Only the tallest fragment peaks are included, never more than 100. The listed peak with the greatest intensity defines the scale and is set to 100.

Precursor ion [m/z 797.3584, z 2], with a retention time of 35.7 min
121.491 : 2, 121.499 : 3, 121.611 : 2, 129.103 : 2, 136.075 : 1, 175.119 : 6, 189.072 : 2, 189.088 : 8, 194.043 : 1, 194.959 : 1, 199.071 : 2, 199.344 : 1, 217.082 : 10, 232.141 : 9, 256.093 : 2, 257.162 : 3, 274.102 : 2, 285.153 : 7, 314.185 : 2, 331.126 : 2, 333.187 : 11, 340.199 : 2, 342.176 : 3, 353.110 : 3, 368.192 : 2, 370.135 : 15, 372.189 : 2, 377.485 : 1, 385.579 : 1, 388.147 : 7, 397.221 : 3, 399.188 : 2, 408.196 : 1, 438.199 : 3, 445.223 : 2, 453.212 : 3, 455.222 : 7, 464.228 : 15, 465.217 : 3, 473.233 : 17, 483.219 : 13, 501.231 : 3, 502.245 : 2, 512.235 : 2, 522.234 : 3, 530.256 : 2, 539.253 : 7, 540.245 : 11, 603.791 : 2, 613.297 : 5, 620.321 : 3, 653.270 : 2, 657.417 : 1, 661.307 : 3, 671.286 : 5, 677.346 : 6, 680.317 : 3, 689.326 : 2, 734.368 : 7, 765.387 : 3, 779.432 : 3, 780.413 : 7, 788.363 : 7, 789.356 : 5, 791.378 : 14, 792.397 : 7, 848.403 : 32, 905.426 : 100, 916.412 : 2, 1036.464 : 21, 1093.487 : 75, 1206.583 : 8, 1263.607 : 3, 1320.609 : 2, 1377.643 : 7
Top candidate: SEGGGLGMGGGGGGVMTGR, probability 99%
Molecular formula: C61H104N22O24S2; Calculated monoisotopic mass: 1592.7035 Da; Error: -0.8 ppm; Share of listed intensity explained: 80%; Bonds covered: 16 of 18; Source protein: Protein-export membrane protein SecG (Pden_3712, A1B8D5); Order taken from the database: S1-E2, G14-V15
Explained peaks: 175.119 y1, 232.141 y2, 333.187 y3, 464.228 y4, 620.321 y6, 677.346 y7, 734.368 y8, 791.378 y9, 848.403 y10, 905.426 y11, 453.212 y11^2, 1036.464 y12, 1093.487 y13, 1206.583 y14, 603.791 y14^2, 1263.607 y15, 1320.609 y16, 1377.643 y17, 689.326 y17^2, 217.082 b2, 274.102 b3, 331.126 b4, 388.147 b5, 501.231 b6, 680.317 y17-H2O^2, 199.071 b2-H2O, 256.093 b3-H2O, 370.135 b5-H2O, 483.219 b6-H2O, 540.245 b7-H2O, 671.286 b8-H2O, 189.088 a2, 473.233 a6, 788.363 parent-H2O^2, 285.153 GGGL internal

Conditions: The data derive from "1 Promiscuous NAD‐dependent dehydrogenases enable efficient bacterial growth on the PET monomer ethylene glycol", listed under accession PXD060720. Biological source: Paracoccus denitrificans SD1. Digestion enzyme: trypsin. Instrument and fragmentation method: Orbitrap Exploris 480, HCD.